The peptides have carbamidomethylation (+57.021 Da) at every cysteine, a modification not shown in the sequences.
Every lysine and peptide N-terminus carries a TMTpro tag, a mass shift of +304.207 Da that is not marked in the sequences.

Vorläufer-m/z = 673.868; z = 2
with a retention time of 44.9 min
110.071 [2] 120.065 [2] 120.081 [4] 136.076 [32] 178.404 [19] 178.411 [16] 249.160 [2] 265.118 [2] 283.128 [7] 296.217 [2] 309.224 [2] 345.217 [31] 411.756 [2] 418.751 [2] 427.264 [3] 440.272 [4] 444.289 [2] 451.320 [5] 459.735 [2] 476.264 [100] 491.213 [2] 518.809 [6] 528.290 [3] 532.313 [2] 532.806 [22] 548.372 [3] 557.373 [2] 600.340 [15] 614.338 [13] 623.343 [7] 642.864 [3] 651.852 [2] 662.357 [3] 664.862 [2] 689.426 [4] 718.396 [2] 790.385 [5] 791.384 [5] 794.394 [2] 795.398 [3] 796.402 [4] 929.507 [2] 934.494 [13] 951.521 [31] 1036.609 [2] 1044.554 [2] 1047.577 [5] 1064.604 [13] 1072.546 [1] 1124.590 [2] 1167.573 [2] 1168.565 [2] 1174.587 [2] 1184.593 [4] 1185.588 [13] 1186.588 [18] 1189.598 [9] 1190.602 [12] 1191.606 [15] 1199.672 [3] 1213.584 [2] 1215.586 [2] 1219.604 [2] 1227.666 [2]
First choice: RIDFDLYT
Confidence: 0.98
Other candidates: n/a
Formula: C56[13C]7H96N12[15N]2O18
Monoisotopic mass: 1345.7203 Da
Intensity explained: 52%
Backbone bonds with an ion: 5 of 7
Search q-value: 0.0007
Organism: Homo sapiens
Identified fragments: 120.065 y1; 120.081 imm. F; 136.076 imm. Y; 265.118 y2-H2O; 283.128 y2; 418.751 b4²⁺; 476.264 b5²⁺; 491.213 int IDFD; 532.806 b6²⁺; 557.373 b2-NH3; 614.338 b7²⁺; 664.862 p-H2O²⁺; 689.426 b3; 934.494 b5-NH3; 951.521 b5; 1036.609 a6; 1047.577 b6-NH3; 1064.604 b6; 1199.672 a7; 1227.666 b7

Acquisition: Species: Homo sapiens. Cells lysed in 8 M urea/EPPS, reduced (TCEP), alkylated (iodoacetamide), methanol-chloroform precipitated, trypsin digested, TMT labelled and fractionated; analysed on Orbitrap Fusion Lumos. Protein cleavage by trypsin. For these measurements the instrument was Orbitrap Fusion Lumos and fragmentation was done by HCD.